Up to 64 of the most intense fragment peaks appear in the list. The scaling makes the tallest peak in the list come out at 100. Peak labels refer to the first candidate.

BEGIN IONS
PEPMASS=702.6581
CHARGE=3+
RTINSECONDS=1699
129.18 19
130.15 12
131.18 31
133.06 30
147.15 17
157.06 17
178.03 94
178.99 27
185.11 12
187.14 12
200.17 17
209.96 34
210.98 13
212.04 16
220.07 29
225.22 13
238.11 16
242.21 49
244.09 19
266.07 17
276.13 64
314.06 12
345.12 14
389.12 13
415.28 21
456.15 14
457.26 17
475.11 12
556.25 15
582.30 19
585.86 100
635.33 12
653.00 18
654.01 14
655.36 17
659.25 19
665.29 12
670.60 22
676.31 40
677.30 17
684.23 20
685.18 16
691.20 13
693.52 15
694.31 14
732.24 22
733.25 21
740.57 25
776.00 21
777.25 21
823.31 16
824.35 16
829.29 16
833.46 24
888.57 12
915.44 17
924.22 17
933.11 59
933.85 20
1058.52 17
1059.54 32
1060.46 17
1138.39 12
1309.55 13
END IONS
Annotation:
276.13 → y2
676.31 → y6
389.12 → y7^2
1309.55 → y11
655.36 → y11^2
740.57 → y13^2
776.00 → y14^2
833.46 → y15^2
933.11 → y17^2
242.21 → b2
556.25 → b5
684.23 → b7
157.06 → y1-H2O or b3^2
475.11 → y12^3 or y4-NH3
659.25 → y6-NH3 or y18-H2O^3
665.29 → b12^2 or y18^3
677.30 → y6+i
Possible sequences:
1) LQAQDAGIYECHTPSTDTR | 0.99
Calculated mass: 2104.9484 Da; Intensity explained: 30%; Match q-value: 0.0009; From protein: Immunoglobulin superfamily member 8 (IGSF8, Q969P0); Position in protein: 117-135; Taxon: Homo sapiens; Stretches of unproven order: L1-Q2, A3-Q4, Y9-H12, P14-D17, T18-R19

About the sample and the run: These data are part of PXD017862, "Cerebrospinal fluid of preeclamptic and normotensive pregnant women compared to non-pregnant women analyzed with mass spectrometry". The biological material was derived from Homo sapiens. Digestion enzyme: trypsin. Instrument = Orbitrap Fusion Lumos; fragmentation = HCD. Expect fragment mass errors of up to 0.5 m/z.